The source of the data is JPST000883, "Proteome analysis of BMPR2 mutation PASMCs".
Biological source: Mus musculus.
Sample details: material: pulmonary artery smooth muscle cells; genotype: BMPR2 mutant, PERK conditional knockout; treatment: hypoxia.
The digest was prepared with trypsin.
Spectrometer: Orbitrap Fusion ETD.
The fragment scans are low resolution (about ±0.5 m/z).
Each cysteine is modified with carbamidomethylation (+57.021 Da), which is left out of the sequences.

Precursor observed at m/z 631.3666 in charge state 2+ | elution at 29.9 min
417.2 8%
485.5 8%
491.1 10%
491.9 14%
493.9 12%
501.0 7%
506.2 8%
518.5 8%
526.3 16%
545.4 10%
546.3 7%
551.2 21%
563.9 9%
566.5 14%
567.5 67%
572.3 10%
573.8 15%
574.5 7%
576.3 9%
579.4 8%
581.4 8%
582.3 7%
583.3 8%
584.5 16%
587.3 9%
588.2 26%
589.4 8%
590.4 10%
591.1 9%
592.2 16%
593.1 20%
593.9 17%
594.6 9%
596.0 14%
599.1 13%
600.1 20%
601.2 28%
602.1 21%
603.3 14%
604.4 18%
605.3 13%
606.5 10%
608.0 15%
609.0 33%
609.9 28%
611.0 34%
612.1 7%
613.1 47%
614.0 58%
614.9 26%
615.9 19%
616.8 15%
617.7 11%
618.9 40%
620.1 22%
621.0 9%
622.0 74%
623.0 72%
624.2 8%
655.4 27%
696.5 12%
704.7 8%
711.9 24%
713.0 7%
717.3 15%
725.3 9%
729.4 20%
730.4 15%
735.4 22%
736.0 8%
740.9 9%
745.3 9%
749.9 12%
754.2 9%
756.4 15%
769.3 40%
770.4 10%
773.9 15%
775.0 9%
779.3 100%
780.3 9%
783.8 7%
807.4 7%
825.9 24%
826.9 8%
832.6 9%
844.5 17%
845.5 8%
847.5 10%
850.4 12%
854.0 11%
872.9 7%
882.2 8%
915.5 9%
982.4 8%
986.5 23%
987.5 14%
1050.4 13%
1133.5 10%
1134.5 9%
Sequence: KFAADAIKLER - 0.99
Theoretical neutral mass: 1260.7190 Da
Precursor mass error: -0.3 ppm
Intensity explained: 17%
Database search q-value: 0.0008
From protein: Transaldolase (Taldo1, Q93092)
Position in protein: 314-324
Protein's organism: Mus musculus
Precursor neutral mass: 1260.719 Da
Ion assignments: 622.0 is parent-H2O++, 567.5 is y10++, 986.5 is y9, 729.4 is y6, 604.4 is b6, 844.5 is y7, 717.3 is b7, 987.5 is y9 isotope, 545.4 is y4, 1133.5 is y10, 915.5 is y8, 587.3 is b6-NH3, 417.2 is y3